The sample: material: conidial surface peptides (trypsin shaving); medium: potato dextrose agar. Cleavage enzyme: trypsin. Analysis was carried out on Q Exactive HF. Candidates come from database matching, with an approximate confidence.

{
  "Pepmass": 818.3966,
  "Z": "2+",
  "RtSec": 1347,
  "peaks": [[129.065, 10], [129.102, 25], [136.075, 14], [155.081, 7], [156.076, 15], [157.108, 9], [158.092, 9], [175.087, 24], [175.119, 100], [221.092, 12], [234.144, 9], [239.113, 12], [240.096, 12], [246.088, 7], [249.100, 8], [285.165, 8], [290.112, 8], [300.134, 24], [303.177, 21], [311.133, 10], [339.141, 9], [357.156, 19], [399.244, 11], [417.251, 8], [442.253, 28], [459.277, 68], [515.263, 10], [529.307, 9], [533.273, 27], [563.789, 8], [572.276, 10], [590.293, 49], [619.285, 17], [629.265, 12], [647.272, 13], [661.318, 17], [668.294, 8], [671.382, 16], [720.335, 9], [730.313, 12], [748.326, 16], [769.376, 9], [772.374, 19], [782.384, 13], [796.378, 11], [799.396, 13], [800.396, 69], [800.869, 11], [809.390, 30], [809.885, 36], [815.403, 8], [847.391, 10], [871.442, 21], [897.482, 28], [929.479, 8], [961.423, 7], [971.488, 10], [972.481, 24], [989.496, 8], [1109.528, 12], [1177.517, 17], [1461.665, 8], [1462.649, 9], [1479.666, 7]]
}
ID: YGSTTHTVNTDQRR (99%)
Formula: C66H106N24O25; Calculated monoisotopic mass: 1634.7761 Da; Precursor error: +1.6 ppm; Explained intensity: 50%; Backbone bonds with an ion: 8 of 13; Order not fixed by the main ion series: Y1-G2, S3-T5, T10-D11, Q12-R13
Annotated peaks:
136.075  Imm-Y
157.108  y1-H2O
158.092  y1-NH3
175.119  y1
221.092  b2
239.113  internal TH
285.165  internal QR
290.112  b3-H2O
442.253  y3-NH3
459.277  y3
563.789  y9 2+
619.285  a6
629.265  b6-H2O
647.272  b6
720.335  a7
730.313  b7-H2O
748.326  b7
772.374  y6-NH3
809.390  precursor-H2O 2+
809.885  precursor-NH3 2+
847.391  b8
871.442  y7-NH3
961.423  b9
971.488  y8-H2O
972.481  y8-NH3
989.496  y8
1109.528  y9-NH3
1177.517  b11
1461.665  b13